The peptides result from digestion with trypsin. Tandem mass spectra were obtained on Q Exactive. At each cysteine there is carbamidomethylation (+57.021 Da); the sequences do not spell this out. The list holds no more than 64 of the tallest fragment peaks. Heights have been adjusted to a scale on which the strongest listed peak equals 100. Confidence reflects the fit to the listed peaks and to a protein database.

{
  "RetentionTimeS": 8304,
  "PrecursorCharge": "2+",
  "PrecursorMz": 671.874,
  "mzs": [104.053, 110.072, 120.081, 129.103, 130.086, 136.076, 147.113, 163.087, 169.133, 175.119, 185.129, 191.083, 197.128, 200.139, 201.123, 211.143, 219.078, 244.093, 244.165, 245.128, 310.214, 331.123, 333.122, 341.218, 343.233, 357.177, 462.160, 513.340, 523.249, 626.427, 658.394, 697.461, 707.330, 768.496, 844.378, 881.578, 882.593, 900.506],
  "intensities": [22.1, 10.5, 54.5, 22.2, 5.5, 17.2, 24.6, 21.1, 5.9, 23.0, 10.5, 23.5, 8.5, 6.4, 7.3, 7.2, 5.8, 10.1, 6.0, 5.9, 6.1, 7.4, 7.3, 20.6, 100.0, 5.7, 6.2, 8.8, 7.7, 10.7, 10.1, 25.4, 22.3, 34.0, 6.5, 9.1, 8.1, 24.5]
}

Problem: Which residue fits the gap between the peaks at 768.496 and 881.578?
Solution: The step is 113.082; leucine or isoleucine (L/I) has residue mass 113.084 and matches it.

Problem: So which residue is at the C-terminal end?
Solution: Lysine, written K.

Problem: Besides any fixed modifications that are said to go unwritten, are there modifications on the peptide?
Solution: No.

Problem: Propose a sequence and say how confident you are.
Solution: MSNELAALGIPVK (very high)

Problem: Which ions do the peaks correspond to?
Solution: 147.113 = y(1), 343.233 = y(3), 513.340 = y(5), 626.427 = y(6), 697.461 = y(7), 768.496 = y(8), 881.578 = y(9), 219.078 = b(2), 333.122 = b(3), 462.160 = b(4), 129.103 = y(1)-18, 130.086 = y(1)-17, 191.083 = a(2), 169.133 = internal PV-28, 185.129 = internal LA, 197.128 = internal PV, 211.143 = internal IP, 244.093 = internal NE, 310.214 = internal IPV, 331.123 = internal SNE, 357.177 = internal NEL, 104.053 = immonium M

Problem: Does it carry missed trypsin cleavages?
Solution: No site was missed.

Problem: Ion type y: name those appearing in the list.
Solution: y1, y3, y5, y6, y7, y8 and y9.